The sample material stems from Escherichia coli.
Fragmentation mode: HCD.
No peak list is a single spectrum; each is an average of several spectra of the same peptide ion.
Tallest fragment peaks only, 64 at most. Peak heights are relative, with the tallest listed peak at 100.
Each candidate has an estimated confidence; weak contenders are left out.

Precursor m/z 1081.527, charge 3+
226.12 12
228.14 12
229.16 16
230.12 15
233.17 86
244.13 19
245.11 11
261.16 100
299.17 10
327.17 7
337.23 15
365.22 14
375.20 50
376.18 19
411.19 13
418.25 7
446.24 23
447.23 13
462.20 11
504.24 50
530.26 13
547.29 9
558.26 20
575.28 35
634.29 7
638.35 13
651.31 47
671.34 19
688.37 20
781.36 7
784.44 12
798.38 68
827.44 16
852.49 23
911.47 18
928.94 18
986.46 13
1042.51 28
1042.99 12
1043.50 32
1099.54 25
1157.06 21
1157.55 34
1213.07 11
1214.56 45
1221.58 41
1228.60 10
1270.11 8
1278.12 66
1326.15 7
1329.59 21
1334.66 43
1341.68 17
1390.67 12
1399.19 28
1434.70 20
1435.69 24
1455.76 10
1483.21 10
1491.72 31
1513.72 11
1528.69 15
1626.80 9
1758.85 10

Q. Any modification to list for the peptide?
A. Modifications to report: none.

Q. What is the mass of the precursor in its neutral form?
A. First m/z − 1.00728, then × 3: 3241.559 Da.

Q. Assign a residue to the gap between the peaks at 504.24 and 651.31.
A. The match is phenylalanine (F): gap 147.07, residue mass 147.07.

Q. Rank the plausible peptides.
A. FLNAEIIEDILDRTAAQDGDMIFFGADNK
Reliability: firm

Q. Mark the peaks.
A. y3 (376.18), y4 (447.23), y5 (504.24), y6 (651.31), y7 (798.38), y8 (911.47), y9 (1042.51), y11 (1214.56), y12 (1329.59), y14 (1528.69), y17 2+ (928.94), y18 2+ (986.46), y19 2+ (1042.99), y20 2+ (1099.54), y21 2+ (1157.06), y22 2+ (1221.58), y23 2+ (1278.12), y24 2+ (1334.66), y25 2+ (1399.19), y26 2+ (1434.70), b2 (261.16), b3 (375.20), b4 (446.24), b5 (575.28), b6 (688.37), b27 2+ (1491.72), y2-NH3 (244.13), y6-NH3 (634.29), y7-NH3 (781.36), y22-NH3 2+ (1213.07), y24-NH3 2+ (1326.15), y25-NH3 2+ (1390.67), b5-NH3 (558.26), b6-NH3 (671.34), b7-NH3 (784.44), b27-NH3 2+ (1483.21), a2 (233.17), a4 (418.25), a5 (547.29), internal LN (228.14), internal LNA (299.17), y9 iso1 (1043.50), y21 2+ iso1 (1157.55)

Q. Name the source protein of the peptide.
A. Aspartate--tRNA ligase (aspS, P21889), residues 371 to 399.

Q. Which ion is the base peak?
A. m/z 261.16 = b2; the first 2 residues (FL), charge 1+.